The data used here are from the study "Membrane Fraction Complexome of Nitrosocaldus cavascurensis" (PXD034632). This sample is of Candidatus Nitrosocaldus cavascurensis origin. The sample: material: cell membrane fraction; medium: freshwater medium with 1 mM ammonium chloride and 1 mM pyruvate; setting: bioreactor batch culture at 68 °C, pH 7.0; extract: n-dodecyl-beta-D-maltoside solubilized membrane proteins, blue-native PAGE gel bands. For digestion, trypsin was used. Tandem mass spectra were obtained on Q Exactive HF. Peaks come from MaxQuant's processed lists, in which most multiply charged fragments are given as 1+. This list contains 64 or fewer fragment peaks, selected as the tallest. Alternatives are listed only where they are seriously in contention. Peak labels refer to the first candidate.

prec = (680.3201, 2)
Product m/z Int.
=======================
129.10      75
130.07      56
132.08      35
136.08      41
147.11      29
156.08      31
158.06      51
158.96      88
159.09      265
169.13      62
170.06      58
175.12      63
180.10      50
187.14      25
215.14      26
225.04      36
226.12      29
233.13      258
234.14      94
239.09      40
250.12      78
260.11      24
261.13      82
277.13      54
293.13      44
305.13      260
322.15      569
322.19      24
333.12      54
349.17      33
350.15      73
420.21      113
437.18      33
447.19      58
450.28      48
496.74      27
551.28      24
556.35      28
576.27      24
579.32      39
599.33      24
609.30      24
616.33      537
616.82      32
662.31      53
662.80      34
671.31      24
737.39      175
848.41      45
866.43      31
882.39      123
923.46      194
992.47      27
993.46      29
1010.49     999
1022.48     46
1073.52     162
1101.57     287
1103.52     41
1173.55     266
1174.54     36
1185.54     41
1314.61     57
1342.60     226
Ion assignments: y1 = 147.11, y3 = 450.28, y4 = 579.32, y6 = 737.39, y7 = 866.43, y8 = 923.46, y9 = 1010.49, y10 = 1173.55, b2 = 350.15, b3 = 437.18, y1-H2O = 129.10, y7-H2O = 848.41, y9-H2O = 992.47, y9-NH3 = 993.46, y9-H2O(2+) = 496.74, a2 = 322.15, p-H2O(2+) = 671.31, imm(Y) = 136.08, imm(W) = 159.09
Sequence: WYSGEGTEFRK (99%)
Modified residues: none
Elemental formula: C62H86N16O19
Calculated mass: 1358.6255 Da
Backbone bonds with an ion: 8 of 10
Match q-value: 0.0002
Order taken from the database: G6-T7, F9-R10